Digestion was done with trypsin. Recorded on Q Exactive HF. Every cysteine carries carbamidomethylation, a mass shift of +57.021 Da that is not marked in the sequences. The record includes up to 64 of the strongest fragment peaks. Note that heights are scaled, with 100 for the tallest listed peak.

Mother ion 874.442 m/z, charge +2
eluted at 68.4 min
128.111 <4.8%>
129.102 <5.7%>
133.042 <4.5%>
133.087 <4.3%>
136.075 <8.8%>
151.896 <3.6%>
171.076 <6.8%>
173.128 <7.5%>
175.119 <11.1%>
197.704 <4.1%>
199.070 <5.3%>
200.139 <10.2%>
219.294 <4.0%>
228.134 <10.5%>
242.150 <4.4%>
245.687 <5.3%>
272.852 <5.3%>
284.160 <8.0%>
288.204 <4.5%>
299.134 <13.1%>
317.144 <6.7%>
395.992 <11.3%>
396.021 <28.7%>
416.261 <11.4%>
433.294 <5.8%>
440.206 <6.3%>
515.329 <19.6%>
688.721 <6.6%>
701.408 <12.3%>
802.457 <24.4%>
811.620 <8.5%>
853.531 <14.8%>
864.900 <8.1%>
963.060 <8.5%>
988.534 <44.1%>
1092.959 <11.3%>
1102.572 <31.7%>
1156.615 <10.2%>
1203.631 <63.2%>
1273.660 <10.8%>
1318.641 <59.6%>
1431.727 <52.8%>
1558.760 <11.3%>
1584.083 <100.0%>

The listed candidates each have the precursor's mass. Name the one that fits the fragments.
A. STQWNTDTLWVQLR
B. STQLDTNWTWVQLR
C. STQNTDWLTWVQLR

Answer: B
The counts of b and y ions that match are 7 for A, 12 for B and 8 for C.

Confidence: 0.99
Fragment annotation: 175.119 is y1 | 288.204 is y2 | 416.261 is y3 | 515.329 is y4 | 701.408 is y5 | 802.457 is y6 | 988.534 is y7 | 1102.572 is y8 | 1203.631 is y9 | 1318.641 is y10 | 1431.727 is y11 | 317.144 is b3 | 171.076 is b2-H2O | 299.134 is b3-H2O | 200.139 is internal-VQ-CO | 228.134 is internal-VQ | 242.150 is internal-QL